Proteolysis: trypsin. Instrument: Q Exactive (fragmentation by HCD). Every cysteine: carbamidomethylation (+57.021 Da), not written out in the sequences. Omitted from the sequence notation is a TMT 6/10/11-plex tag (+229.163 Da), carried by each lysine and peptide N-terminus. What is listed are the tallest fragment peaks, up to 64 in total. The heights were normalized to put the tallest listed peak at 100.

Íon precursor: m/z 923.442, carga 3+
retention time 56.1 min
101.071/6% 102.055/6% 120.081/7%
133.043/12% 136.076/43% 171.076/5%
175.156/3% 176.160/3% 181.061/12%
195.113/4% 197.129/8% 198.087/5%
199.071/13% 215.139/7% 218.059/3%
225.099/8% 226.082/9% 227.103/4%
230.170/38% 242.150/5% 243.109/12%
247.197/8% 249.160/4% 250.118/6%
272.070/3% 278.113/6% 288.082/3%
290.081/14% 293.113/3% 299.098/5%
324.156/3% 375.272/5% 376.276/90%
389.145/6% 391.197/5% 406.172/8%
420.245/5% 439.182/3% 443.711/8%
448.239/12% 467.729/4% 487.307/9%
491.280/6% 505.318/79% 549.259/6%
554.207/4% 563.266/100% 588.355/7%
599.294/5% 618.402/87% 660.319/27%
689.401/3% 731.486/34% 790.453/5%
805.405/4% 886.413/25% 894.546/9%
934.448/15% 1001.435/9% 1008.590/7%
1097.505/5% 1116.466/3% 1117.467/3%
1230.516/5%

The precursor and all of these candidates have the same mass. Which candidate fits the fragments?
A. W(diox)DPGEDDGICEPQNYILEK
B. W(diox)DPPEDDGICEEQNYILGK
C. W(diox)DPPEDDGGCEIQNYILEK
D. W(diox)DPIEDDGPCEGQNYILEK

Choice C (W(diox)DPPEDDGGCEIQNYILEK).

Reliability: fairly confident, 90%
Assigned peaks: b2 at 563.266, y1 at 376.276, y3 at 618.402, y2 at 505.318, immonium Y at 136.076, tag ion at 230.170, y4 at 731.486, b3 at 660.319, b5 at 886.413, internal CE at 290.081, immonium C(cam) at 133.043, b1 at 448.239, internal QN at 243.109, y2-H2O at 487.307, y5 at 894.546, b6 at 1001.435, internal QNY at 406.172, y6 at 1008.590, immonium E at 102.055, internal NY at 278.113, internal NY-CO at 250.118, immonium Q at 101.071, internal IQ at 242.150, a1 at 420.245, b9 at 1230.516, internal NYI at 391.197, internal PE at 227.103, internal PPEDD at 554.207, internal PP at 195.113, internal GC at 218.059, internal DDG at 288.082, internal PPE at 324.156, b7 isotope at 1117.467, internal DPPE at 439.182, internal CE-H2O at 272.070, b7 at 1116.466